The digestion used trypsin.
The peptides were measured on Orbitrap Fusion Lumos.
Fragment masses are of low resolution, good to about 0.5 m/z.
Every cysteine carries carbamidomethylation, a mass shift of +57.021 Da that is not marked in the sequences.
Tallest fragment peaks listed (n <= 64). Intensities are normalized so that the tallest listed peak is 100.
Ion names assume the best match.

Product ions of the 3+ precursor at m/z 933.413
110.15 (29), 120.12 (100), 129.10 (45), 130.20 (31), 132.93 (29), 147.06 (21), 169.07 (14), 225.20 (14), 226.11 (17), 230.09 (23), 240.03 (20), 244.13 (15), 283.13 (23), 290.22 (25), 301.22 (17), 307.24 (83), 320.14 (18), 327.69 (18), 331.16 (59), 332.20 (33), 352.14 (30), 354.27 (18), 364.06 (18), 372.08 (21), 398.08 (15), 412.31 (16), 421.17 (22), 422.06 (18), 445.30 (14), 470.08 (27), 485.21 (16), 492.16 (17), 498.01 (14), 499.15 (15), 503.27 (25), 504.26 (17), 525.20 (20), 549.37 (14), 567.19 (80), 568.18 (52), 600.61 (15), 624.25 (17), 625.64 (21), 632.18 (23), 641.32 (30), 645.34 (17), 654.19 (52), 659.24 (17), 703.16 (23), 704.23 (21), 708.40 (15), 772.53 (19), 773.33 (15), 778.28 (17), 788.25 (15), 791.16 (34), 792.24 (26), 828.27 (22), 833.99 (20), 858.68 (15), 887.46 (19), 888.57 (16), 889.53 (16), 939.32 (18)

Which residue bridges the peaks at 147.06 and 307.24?
The interval measures 160.18 and matches cysteine (C) with carbamidomethylation, residue mass 160.03.

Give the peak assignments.
| m/z | ion |
|---|---|
| 147.06 | y(1) |
| 307.24 | y(2) |
| 470.08 | y(3) |
| 567.19 | y(4) |
| 654.19 | y(5) |
| 327.69 | y(5) 2+ |
| 791.16 | y(6) |
| 659.24 | b(6) |
| 129.10 | y(1)-H2O |
| 398.08 | b(4)-H2O |
| 788.25 | b(7)-H2O |
| 778.28 | a(7) |
| 110.15 | imm(H) |
| 120.12 | imm(F) |

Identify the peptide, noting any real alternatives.
1. EGNDKDFTLNDFGFM[Oxidation]IFHSPYCK, 99%

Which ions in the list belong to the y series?
y1, y2, y3, y4, y5 and y6.

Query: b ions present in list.
b6.